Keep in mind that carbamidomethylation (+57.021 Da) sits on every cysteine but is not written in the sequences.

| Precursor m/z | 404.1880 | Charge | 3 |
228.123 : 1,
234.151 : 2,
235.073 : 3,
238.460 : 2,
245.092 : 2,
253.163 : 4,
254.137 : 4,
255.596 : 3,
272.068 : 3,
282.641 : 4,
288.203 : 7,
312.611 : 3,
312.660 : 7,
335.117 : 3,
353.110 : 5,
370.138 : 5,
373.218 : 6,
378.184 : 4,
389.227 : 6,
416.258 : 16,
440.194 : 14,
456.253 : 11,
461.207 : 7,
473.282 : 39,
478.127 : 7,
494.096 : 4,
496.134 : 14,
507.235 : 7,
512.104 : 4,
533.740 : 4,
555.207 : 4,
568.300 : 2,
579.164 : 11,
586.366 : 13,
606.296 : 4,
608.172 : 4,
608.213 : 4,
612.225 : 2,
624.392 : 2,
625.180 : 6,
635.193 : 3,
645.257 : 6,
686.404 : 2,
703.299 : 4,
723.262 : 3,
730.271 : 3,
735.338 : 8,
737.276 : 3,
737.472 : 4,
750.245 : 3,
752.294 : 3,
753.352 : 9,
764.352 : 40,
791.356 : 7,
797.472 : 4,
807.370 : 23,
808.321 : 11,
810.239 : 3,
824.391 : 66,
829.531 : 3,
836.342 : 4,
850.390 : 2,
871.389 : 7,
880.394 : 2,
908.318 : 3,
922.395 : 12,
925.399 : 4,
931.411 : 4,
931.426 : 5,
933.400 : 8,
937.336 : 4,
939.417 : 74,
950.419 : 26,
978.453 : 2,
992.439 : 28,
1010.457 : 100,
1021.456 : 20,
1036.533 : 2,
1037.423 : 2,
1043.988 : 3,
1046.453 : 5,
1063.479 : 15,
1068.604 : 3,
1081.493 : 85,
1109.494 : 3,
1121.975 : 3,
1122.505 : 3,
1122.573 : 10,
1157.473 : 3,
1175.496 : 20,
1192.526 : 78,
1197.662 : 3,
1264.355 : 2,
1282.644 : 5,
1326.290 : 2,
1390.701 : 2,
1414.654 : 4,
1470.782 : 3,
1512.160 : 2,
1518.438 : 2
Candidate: EAADAELGQLR + a potassium ion in place of a proton (+37.956 Da) (site open)
Match confidence: probable, 90%
Observed mass: 1209.542 Da
Ion assignments: 1010.457 y9; 1081.493 y10; 939.417 y8; 824.391 y7; 473.282 y4; 992.439 y9-H2O; 807.370 y7-NH3; 416.258 y3; 1063.479 y10-H2O; 586.366 y5; 922.395 y8-NH3; 456.253 y4-NH3; 753.352 y6; 735.338 y6-H2O; 461.207 y8-H2O++; 288.203 y2; 625.180 b6

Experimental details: Organism of origin: Homo sapiens. Experimental condition: strain: Caco-2; material: cells. Digest: trypsin. Instrument of acquisition: Q Exactive. Processing: isotope clusters collapsed and converted to charge 1; other peaks left as measured.